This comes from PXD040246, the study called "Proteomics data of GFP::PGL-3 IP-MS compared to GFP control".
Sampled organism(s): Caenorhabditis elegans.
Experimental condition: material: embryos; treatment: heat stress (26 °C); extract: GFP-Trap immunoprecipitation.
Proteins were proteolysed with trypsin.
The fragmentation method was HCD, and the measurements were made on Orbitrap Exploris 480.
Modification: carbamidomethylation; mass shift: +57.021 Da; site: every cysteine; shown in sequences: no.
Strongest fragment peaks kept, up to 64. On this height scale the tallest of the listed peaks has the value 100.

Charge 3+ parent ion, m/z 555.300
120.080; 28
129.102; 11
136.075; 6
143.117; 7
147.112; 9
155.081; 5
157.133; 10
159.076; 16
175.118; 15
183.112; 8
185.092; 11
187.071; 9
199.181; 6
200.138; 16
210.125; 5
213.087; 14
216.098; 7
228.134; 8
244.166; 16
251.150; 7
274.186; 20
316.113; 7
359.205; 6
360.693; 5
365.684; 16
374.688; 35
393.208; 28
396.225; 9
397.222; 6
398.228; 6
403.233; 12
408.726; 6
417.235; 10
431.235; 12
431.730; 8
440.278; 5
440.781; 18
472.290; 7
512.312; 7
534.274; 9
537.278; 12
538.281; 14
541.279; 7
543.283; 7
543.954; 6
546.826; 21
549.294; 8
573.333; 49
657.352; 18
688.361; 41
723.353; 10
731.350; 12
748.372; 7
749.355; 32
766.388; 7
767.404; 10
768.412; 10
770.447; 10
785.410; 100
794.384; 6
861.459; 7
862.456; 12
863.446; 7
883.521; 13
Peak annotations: 785.410 (y7), 573.333 (y5), 688.361 (y6), 374.688 (b7-H2O++), 749.355 (b7-NH3), 393.208 (y7++), 274.186 (y2), 200.138 (internal NL-CO), 175.118 (y1), 213.087 (b2-NH3), 537.278 (b10-H2O++), 431.235 (b8-H2O++), 403.233 (y3), 768.412 (y14++), 767.404 (y7-H2O), 396.225 (b4-H2O), 228.134 (internal NL), 549.294 (precursor-H2O+++), 431.730 (b8-NH3++), 748.372 (b7-H2O), 216.098 (internal TN), 861.459 (b8-H2O), 766.388 (b7), 251.150 (internal LH)
Matches:
1) QTALHTNLPDGIEVR (prob. 0.90)
Molecular formula: C71H118N22O24
Monoisotopic mass: 1662.8689 Da
From protein: Exonuclease mut-7 (mut-7, P34607)
Position in protein: 854-868
Stretches of unproven order: T2-N7, G11-I12